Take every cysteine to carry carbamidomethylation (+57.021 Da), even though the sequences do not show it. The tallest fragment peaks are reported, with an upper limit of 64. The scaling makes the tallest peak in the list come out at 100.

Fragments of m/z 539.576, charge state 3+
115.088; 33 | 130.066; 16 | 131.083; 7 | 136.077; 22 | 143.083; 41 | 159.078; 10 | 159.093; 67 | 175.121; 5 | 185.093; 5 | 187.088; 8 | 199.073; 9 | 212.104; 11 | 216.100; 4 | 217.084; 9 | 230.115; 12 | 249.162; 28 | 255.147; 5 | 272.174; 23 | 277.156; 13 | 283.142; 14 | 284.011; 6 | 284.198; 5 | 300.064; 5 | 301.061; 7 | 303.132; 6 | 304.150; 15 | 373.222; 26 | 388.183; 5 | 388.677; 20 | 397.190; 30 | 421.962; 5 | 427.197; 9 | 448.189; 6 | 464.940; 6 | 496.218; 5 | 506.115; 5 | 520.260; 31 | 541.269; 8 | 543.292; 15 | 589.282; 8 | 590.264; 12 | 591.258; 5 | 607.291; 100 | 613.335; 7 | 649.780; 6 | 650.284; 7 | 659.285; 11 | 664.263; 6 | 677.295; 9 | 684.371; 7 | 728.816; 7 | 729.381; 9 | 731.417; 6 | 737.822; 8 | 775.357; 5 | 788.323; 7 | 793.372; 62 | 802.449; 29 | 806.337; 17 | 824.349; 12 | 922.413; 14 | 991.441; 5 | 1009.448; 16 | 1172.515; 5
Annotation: 607.291 -> y5 | 159.093 -> imm W | 793.372 -> y6 | 143.083 -> b2 | 115.088 -> a2 | 520.260 -> y4 | 397.190 -> y6^2 | 373.222 -> y3 | 272.174 -> y2 | 136.077 -> imm Y | 388.677 -> y6-17^2 | 806.337 -> b9-18 | 1009.448 -> y8 | 543.292 -> y5-64 | 304.150 -> y5^2 | 922.413 -> y7 | 283.142 -> b4-18 | 590.264 -> b7-18 | 230.115 -> b3 | 824.349 -> b9 | 212.104 -> b3-18 | 159.078 -> AS internal | 199.073 -> SE-18 internal | 677.295 -> b8-18 | 427.197 -> b6-18 | 217.084 -> SE internal | 737.822 -> y13^2 | 589.282 -> y5-18 | 728.816 -> y13-18^2 | 650.284 -> y11-18^2 13C | 131.083 -> AS-28 internal | 649.780 -> y11-18^2 | 303.132 -> SAGS internal | 388.183 -> y6-18^2 | 991.441 -> y8-18 | 775.357 -> y6-18 | 496.218 -> y8-18^2 | 255.147 -> y2-17 | 175.121 -> y1 | 1172.515 -> y9 | 216.100 -> SAG internal
Ranking:
1) AASAGSYSEWSM(+15.99)TPR (confidence 0.99)
PTMs: oxidation on M12 | Chemical formula: C68H101N19O25S | Intensity explained: 78% | Bonds covered: 11 of 14 | Precursor neutral mass: 1615.706 Da | Order not shown by the fragments: A4-S6

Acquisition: Sample from Homo sapiens. enzyme=trypsin. Ion dissociation was performed by HCD.